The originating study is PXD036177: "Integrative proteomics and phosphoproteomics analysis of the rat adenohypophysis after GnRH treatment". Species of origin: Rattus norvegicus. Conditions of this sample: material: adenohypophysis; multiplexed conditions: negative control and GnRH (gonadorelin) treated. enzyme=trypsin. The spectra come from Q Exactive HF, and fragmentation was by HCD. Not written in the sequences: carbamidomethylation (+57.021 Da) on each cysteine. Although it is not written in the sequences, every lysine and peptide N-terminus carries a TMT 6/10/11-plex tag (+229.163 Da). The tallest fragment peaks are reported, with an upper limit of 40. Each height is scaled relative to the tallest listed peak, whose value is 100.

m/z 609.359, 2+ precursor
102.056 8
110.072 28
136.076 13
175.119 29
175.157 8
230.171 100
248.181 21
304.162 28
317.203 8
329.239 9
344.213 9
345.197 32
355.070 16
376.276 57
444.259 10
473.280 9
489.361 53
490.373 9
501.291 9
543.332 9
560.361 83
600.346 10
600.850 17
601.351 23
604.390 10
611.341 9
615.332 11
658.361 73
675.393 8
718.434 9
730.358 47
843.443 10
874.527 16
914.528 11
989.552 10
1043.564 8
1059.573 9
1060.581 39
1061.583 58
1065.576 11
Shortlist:
#1 DVVDPSK [highly likely]
Source protein: Filamin B (Flnb, A0A0G2JXT8)
Protein positions: 1417-1423
Observed mass: 1216.703 Da
Residues whose order the peaks leave open: P5-S6
Fragment annotation:
- 230.171: whole tag
- 317.203: a1
- 345.197: b1
- 376.276: y1
- 543.332: b3
- 560.361: y3
- 600.850: p-NH3^2
- 601.351: p-NH3^2 M+1
- 658.361: b4
- 675.393: y4